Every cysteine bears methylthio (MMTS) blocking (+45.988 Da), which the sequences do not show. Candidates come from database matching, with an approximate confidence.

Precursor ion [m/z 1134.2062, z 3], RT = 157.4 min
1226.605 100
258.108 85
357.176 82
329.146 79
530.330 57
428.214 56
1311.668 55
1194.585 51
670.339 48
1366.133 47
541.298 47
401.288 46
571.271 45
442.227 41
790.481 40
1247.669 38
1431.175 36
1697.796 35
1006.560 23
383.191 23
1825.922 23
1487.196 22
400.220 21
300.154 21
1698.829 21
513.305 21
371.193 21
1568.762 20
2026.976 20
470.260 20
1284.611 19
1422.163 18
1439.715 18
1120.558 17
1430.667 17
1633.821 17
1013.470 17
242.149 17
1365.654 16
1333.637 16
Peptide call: no reliable match

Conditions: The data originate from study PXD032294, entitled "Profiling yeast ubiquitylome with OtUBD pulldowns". Sample organism: Saccharomyces cerevisiae. Sample conditions: material: whole cell lysate, affinity pulldown eluate; medium: YPD; time: mid-exponential phase. The digest was prepared with trypsin. MS used: Q Exactive.